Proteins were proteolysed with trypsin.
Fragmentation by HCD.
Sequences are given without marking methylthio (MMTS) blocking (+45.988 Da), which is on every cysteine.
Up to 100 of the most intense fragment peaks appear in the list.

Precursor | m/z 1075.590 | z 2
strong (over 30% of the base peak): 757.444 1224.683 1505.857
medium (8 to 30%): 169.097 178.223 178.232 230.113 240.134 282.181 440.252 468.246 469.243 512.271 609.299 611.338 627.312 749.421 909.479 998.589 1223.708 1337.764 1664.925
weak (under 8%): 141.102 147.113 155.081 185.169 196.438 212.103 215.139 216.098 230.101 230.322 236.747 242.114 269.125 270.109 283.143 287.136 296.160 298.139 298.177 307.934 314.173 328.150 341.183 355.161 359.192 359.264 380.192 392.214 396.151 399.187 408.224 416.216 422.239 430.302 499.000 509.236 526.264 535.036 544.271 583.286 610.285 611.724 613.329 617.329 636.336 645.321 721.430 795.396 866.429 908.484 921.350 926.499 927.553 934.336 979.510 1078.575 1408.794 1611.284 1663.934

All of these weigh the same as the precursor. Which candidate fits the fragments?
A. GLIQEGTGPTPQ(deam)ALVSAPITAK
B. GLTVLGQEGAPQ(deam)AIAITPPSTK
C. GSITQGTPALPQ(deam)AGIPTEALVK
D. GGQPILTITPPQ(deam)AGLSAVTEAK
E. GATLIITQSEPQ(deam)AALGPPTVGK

C, sequence GSITQGTPALPQ(deam)AGIPTEALVK. Matched b and y ions per candidate: 1 for A, 5 for B, 15 for C, 1 for D and 2 for E.

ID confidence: 98%
Peak labels: 147.11: y1, 359.26: y3, 430.30: y4, 757.44: y7, 927.55: y9, 998.59: y10, 1224.68: y12, 1337.76: y13, 1408.79: y14, 1505.86: y15, 1663.93: y17, 359.19: b4, 544.27: b6, 645.32: b7, 926.50: b10, 240.13: b3-H2O, 341.18: b4-H2O, 469.24: b5-H2O, 526.26: b6-H2O, 627.31: b7-H2O, 795.40: b9-H2O, 908.48: b10-H2O, 617.33: a7, 141.10: internal PA-CO, 169.10: internal PA, 212.10: internal TQ-H2O, 215.14: internal IT, 230.11: internal TQ, 269.13: internal TQG-H2O, 282.18: internal PAL, 287.14: internal TQG, 296.16: internal EAL-H2O, 298.14: internal PQ(deam)A, 314.17: internal EAL, 328.15: internal PTE, 355.16: internal PQ(deam)AG, 399.19: internal PTEA, 468.25: internal PQ(deam)AGI, 512.27: internal PTEAL, 611.34: internal PTEALV